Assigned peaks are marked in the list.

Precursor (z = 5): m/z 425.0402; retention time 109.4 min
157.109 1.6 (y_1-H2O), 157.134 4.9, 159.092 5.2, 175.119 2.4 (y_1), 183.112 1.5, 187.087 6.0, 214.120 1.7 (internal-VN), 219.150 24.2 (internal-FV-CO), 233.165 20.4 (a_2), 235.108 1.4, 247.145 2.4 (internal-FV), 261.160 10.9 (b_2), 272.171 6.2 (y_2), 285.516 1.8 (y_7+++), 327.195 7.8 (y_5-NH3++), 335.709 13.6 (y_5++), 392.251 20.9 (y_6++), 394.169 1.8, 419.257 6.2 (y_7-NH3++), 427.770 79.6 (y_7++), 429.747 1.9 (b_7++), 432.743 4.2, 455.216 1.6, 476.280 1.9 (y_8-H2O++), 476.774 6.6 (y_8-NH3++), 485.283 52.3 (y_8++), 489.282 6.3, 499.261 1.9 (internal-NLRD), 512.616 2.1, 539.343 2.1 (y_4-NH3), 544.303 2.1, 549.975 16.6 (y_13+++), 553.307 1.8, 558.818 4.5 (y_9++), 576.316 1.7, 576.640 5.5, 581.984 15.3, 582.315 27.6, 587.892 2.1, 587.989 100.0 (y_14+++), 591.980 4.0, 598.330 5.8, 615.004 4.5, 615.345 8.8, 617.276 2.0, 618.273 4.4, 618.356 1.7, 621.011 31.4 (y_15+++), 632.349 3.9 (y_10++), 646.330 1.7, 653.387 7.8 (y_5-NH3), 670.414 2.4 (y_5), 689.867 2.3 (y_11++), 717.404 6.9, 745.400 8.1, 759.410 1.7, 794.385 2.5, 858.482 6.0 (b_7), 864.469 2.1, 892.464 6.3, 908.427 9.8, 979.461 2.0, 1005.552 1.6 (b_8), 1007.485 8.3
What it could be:
#1 IFVNLRDFFDAINKRPR	99%
Modified residues: none
Bonds covered: 12 of 16
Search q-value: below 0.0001
Organism: Nematostella vectensis

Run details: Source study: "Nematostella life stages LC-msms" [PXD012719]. Organism of origin: Nematostella vectensis. Proteins were cut into peptides with trypsin. Run on Q Exactive, fragmented with HCD.